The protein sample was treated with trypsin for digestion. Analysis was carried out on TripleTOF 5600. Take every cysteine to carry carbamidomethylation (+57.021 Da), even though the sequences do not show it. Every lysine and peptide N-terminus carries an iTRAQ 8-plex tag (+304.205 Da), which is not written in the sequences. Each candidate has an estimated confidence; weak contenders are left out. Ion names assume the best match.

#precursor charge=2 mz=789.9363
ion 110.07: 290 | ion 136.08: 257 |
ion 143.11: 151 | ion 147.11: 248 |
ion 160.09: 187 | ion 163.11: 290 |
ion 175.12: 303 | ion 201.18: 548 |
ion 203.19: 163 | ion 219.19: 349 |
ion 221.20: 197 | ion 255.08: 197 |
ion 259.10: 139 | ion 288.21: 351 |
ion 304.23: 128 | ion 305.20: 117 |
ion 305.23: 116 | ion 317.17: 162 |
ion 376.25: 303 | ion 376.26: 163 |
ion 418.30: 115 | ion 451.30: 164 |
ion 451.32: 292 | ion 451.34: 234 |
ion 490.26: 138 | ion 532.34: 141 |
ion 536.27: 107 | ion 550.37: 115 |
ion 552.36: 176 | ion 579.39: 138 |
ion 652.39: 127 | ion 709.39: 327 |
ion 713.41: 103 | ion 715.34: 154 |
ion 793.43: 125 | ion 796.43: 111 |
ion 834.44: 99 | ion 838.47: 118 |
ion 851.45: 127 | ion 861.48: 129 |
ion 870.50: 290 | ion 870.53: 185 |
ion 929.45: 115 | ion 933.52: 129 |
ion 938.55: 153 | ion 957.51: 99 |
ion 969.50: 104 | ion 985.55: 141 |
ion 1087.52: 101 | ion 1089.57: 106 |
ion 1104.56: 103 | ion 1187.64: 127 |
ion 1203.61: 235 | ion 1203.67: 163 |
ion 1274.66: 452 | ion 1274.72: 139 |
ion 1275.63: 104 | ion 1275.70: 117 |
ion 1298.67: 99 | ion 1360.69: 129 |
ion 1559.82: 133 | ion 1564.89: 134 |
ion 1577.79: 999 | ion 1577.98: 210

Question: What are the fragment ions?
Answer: {"y1": 175.12, "y2": 288.21, "y8": 870.50, "y9": 985.55, "y11": 1203.61, "b1": 376.25, "b4": 709.39, "b5": 796.43}

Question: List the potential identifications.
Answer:
1. AFADSPIVGEIR | confident